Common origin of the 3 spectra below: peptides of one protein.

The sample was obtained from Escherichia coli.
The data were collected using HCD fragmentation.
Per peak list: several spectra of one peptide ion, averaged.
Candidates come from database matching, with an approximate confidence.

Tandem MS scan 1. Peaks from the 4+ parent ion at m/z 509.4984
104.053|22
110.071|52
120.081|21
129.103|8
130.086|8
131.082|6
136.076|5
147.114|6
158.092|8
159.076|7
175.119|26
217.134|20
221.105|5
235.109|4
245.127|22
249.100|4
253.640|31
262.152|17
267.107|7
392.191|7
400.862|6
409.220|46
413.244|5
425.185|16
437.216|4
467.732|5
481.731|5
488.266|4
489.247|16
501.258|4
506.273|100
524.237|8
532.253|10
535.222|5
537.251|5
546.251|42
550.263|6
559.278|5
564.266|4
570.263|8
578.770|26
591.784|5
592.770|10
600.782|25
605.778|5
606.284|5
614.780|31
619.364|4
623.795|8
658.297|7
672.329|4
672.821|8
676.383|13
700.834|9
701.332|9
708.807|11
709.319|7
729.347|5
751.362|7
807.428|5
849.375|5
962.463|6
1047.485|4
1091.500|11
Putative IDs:
* TGPEAILELEHMGLPFSR with a potassium ion in place of a proton (+37.956 Da); the site is not settled	very high
What each peak is: 506.273 -> y4, 110.071 -> imm. H, 409.220 -> y3, 614.780 -> b11++, 253.640 -> y4++, 175.119 -> y1, 104.053 -> imm. M, 245.127 -> y2-NH3, 120.081 -> imm. F, 262.152 -> y2, 489.247 -> y4-NH3, 676.383 -> y6, 1091.500 -> b10, 708.807 -> b13++, 158.092 -> y1-NH3, 159.076 -> b2, 392.191 -> y3-NH3, 267.107 -> EH internal, 709.319 -> b13++ 13C, 962.463 -> b9, 131.082 -> a2, 606.284 -> b11-H2O++ 13C, 807.428 -> y7, 849.375 -> b8, 605.778 -> b11-H2O++, 488.266 -> y4-H2O, 235.109 -> FS internal, 619.364 -> y5, 249.100 -> EH-H2O internal

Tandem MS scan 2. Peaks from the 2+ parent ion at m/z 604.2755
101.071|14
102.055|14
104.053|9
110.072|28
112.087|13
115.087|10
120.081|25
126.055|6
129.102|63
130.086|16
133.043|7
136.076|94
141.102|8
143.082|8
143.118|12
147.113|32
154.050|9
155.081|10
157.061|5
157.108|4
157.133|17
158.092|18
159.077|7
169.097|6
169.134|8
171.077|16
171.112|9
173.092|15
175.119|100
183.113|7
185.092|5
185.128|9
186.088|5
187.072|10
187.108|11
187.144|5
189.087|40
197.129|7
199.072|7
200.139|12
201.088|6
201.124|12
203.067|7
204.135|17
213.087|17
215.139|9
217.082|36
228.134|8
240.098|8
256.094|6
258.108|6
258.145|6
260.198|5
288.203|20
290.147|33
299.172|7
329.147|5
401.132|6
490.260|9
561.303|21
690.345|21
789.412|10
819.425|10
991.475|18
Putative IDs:
* SESDVEASLDR	very high
What each peak is: 175.119 -> y1, 189.087 -> a2, 217.082 -> b2, 290.147 -> y2, 561.303 -> y5, 690.345 -> y6, 991.475 -> y9, 158.092 -> y1-NH3, 102.055 -> imm. E, 112.087 -> imm. R-NH3, 789.412 -> y7, 490.260 -> y4, 199.072 -> b2-H2O, 401.132 -> b4-H2O, 157.108 -> y1-H2O

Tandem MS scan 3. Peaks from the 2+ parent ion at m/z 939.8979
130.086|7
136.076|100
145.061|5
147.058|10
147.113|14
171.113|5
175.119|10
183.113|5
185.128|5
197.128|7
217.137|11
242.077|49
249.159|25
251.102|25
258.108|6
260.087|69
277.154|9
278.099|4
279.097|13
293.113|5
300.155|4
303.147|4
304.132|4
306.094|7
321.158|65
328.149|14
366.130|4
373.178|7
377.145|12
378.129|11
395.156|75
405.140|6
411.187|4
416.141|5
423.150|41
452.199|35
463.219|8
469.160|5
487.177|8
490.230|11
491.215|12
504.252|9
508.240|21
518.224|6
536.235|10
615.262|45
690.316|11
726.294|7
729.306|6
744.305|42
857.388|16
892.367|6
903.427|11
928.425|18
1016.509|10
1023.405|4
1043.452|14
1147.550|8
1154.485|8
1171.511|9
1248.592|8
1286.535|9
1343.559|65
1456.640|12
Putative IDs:
* GSDYIGDQDAIEYMC[Propionamide]K	very high
What each peak is: 136.076 -> imm. Y, 395.156 -> a4, 260.087 -> b3, 1343.559 -> y11, 321.158 -> y2, 242.077 -> b3-H2O, 615.262 -> y4, 744.305 -> y5, 423.150 -> b4, 452.199 -> y3, 251.102 -> DY-CO internal, 249.159 -> YI-CO internal, 508.240 -> a5, 928.425 -> y7, 857.388 -> y6, 1043.452 -> y8, 147.113 -> y1, 279.097 -> DY internal, 1456.640 -> y12, 536.235 -> b5, 277.154 -> YI internal, 1171.511 -> y9, 1286.535 -> y10, 1154.485 -> y9-NH3, 726.294 -> y5-H2O, 130.086 -> y1-NH3, 306.094 -> MC[Propionamide] internal, 405.140 -> b4-H2O, 518.224 -> b5-H2O, 185.128 -> AI internal, 145.061 -> b2, 469.160 -> YMC[Propionamide] internal, 293.113 -> EY internal, 171.113 -> IG internal, 416.141 -> GDQD internal, 278.099 -> MC[Propionamide]-CO internal, 366.130 -> SDY internal, 300.155 -> DAI internal, 304.132 -> y2-NH3, 303.147 -> y2-H2O

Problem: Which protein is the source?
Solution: Succinate dehydrogenase flavoprotein subunit (sdhA, P0AC41).

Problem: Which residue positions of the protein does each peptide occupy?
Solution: GSDYIGDQDAIEYMCK (75-90), TGPEAILELEHMGLPFSR (91-108), SESDVEASLDR (433-443).

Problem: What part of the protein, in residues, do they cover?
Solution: 45 of 588 residues covered (8%).